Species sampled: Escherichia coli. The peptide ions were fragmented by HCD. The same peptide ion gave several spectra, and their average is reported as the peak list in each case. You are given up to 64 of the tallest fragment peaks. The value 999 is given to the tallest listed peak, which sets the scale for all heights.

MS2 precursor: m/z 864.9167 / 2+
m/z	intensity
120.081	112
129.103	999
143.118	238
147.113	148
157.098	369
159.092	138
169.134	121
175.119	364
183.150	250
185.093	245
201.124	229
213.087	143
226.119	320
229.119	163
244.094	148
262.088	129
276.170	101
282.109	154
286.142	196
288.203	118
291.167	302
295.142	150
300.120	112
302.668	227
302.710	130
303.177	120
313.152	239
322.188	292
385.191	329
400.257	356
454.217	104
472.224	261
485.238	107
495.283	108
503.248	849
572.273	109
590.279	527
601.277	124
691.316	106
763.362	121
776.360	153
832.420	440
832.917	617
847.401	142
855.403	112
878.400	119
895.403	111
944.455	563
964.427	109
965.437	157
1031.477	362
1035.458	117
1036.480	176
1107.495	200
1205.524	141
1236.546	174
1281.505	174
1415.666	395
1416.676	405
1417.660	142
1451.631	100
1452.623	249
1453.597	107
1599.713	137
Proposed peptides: {"SPQP[Dimethyl]LM[Oxidation]SPAWSPDGSK": "99%"}
PTMs: dimethylation on P4 and oxidation on M6 | Formula: C76H117N19O25S | Theoretical neutral mass: 1727.8189 Da | Bonds covered: 10 of 15
Matched peaks:
ion	m/z
y1-H2O	129.103
y1	147.113
a2	157.098
immonium W	159.092
b2	185.093
int(SPD-H2O)	282.109
y3	291.167
b3-H2O	295.142
int(SPD)	300.120
b3	313.152
y5-H2O	485.238
y5	503.248
y6-H2O	572.273
y6	590.279
y7	776.360
prec-CH4SO²⁺	832.917
y8	847.401
y9	944.455
y10	1031.477
y13	1416.676
y13+i	1417.660